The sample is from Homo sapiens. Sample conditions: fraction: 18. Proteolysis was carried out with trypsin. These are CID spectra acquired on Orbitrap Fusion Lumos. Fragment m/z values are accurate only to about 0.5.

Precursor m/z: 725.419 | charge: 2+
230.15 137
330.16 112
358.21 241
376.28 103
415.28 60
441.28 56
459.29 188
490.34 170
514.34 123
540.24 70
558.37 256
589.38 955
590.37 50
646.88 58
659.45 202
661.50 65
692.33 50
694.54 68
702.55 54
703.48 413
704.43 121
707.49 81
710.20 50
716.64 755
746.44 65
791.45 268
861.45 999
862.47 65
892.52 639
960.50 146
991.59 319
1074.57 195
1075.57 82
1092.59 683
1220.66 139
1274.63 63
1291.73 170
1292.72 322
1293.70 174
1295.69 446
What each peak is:
861.45	b6
589.38	y3
716.64	parent-H2O^2
1092.59	y8
892.52	y6
991.59	y7
791.45	y5
558.37	b3
358.21	b1
659.45	b4
1074.57	b8
459.29	b2
490.34	y2
960.50	b7
704.43	y4
330.16	a1
376.28	y1
540.24	b3-H2O
862.47	b6 isotope
746.44	b5
441.28	b2-H2O
590.37	y3 isotope
Peptide matches:
#1 [TMT6plex]-QTVTSDVNK[TMT6plex] [99%]
Modifications: a TMT 6/10/11-plex tag on the N-terminus and a TMT 6/10/11-plex tag on K9 | Molecular formula: C56[13C]8H110N14[15N]2O21 | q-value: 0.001 | Protein's organism: Homo sapiens